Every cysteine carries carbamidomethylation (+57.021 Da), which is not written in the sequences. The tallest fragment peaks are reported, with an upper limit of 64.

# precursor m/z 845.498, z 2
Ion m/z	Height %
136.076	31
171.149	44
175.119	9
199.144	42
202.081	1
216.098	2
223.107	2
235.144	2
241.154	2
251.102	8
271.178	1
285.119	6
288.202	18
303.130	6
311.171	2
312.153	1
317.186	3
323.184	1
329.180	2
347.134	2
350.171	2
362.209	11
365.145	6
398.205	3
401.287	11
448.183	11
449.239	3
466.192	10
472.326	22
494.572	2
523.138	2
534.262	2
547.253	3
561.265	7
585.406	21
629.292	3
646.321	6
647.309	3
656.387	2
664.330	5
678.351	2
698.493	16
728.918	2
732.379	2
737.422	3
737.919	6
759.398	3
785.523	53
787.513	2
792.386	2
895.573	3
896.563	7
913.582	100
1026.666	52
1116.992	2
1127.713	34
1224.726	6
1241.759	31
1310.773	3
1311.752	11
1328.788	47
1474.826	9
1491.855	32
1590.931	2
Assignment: VVYSNTIQSIIAIIR
Confidence in the match: secure, 99%
Mods: none | Chemical formula: C77H132N20O22 | Calculated monoisotopic mass: 1688.9825 Da | Share of listed intensity explained: 93% | Backbone bonds with an ion: 14 of 14 | Observed mass: 1688.981 Da
Labelled peaks: 136.076 -> Y immonium; 171.149 -> a2; 175.119 -> y1; 199.144 -> b2; 202.081 -> int. SN; 216.098 -> int. NT; 223.107 -> int. YS-CO; 251.102 -> int. YS; 271.178 -> y2-NH3; 285.119 -> int. SNT-H2O; 288.202 -> y2; 303.130 -> int. SNT; 311.171 -> int. NTI-H2O; 329.180 -> int. NTI; 347.134 -> int. YSN-H2O; 350.171 -> int. VYS; 362.209 -> b3; 365.145 -> int. YSN; 401.287 -> y3; 449.239 -> b4; 466.192 -> int. YSNT; 472.326 -> y4; 585.406 -> y5; 646.321 -> b6-H2O; 647.309 -> b6-NH3; 656.387 -> y12-NH3++; 664.330 -> b6; 698.493 -> y6; 737.422 -> y13-H2O++; 737.919 -> y13-NH3++; 759.398 -> b7-H2O; 785.523 -> y7; 895.573 -> y8-H2O; 896.563 -> y8-NH3; 913.582 -> y8; 1026.666 -> y9; 1127.713 -> y10; 1224.726 -> y11-NH3; 1241.759 -> y11; 1310.773 -> y12-H2O; 1311.752 -> y12-NH3; 1328.788 -> y12; 1474.826 -> y13-NH3; 1491.855 -> y13; 1590.931 -> y14

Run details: Sample source (organism): Homo sapiens. Sample conditions: run type: fraction series; strain: Hep3B; material: cells; health: hepatocellular carcinoma; method: Q Exactive, data-dependent LC-MS/MS; fraction: fraction 23. MS2 fragmentation method: HCD.